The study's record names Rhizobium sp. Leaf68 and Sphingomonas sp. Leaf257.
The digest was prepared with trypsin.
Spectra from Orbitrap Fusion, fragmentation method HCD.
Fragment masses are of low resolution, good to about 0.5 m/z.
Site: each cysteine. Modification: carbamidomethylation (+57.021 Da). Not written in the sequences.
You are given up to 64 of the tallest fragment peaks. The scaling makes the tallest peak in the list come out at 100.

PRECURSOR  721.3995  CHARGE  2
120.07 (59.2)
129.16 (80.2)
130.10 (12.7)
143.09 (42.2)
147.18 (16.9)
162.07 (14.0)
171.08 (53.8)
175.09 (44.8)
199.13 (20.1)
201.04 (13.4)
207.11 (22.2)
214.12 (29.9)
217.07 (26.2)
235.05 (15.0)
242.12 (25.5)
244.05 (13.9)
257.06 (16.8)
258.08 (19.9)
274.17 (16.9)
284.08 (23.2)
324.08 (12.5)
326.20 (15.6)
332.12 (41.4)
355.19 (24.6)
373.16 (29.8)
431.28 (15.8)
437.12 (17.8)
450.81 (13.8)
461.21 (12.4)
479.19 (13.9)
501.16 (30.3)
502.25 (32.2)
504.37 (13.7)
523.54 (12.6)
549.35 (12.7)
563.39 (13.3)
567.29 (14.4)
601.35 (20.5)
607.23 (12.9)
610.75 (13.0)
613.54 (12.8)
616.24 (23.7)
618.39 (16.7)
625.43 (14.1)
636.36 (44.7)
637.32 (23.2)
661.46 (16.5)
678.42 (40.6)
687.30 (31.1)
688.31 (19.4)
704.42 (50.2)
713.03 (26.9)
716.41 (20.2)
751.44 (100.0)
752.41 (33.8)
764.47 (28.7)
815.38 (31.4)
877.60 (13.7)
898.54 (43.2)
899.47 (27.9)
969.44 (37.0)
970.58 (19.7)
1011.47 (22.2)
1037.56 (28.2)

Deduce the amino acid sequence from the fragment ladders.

The precursor has m/z 721.3995 and charge 2+, which gives a neutral mass of 1440.784 Da.

Start at 19.018 (water plus a proton) and follow the y series from the C-terminus:
y1 147.18: +128.16 = K/Q
y3 332.12: +184.94 = a gap that may be A + N, or G + K/Q (this step gives no order)
y4 431.28: +99.16 = V
y5 502.25: +70.97 = A
y6 601.35: +99.10 = V
y7 764.47: +163.12 = Y
y8 877.60: +113.13 = L/I
y9 1037.56: +159.96 = C(+57.02)
From the final y ion to the full peptide (MH+): 404.23 = a gap, left open

b fragments, read from the N-terminus, starting with one proton (1.007):
b2 242.12: +241.11 = a gap that may be K/Q + L/I (this step gives no order)
b 678.42: +436.30 = a gap, left open
b 1011.47: +333.05 = a gap that may be F + W, or M(+15.99) + W (this step gives no order)

From b 242.12, y 1037.56 and the neutral mass: 163.12 = Y

Reading, N- to C-terminus: (241.11 Da)YCLYVAV(184.94 Da)(K/Q) (unresolved stretches are given as masses). Mass does not tell L from I, so L stands for either.

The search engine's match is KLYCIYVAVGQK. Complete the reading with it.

Gap 241.11 -> KL (241.179)
Gap 184.94 -> GQ (185.080)
Calculated mass 1440.780 Da; observed 1440.784 Da.

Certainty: very strong
Marked peaks:
y(1)-H2O 129.16
y(3) 332.12
b(5) 678.42
y(5) 502.25
a(2) 214.12
y(7) 764.47
y(9) 1037.56
b(2) 242.12
b(8) 1011.47
y(6) 601.35
y(2)-NH3 258.08
y(1) 147.18
y(2)-H2O 257.06
b(5)-NH3 661.46
y(4) 431.28
y(8) 877.60